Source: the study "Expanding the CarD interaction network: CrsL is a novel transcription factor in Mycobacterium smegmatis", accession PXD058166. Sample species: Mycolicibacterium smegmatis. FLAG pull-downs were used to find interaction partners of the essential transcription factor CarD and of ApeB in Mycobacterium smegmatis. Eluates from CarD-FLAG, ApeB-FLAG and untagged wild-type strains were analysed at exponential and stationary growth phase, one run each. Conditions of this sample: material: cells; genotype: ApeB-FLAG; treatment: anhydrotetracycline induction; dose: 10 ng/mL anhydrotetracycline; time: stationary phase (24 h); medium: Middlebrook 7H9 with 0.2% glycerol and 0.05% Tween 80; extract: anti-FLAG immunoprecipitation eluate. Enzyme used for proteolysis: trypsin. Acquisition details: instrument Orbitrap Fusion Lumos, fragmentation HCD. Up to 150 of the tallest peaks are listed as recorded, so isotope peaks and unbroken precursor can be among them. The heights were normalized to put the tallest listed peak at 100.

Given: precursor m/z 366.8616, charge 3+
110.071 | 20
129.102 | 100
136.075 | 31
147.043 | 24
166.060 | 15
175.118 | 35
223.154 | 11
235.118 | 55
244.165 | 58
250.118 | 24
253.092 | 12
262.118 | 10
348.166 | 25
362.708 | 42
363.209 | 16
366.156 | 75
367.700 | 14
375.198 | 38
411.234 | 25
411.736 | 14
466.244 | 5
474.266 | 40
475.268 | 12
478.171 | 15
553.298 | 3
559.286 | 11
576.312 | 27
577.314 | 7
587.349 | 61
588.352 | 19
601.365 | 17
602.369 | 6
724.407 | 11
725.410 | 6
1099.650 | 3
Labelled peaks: imm(H) = 110.071 | imm(Y) = 136.075 | y1 = 175.118 | internal PH = 235.118 | a2 = 250.118 | y6++ = 362.708 | y6++ isotope = 363.209 | y3 = 375.198 | y7++ = 411.234 | y7++ isotope = 411.736 | y4 = 474.266 | y4 isotope = 475.268 | y5 = 587.349 | y5 isotope = 588.352 | y6 = 724.407 | y6 isotope = 725.410
First choice: NYPHLVAER
P(correct): 99%
Modified residues: none | Error: +1.1 ppm | Explained intensity: 51% | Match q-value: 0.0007 | Stretches of unproven order: N1-Y2, A7-E8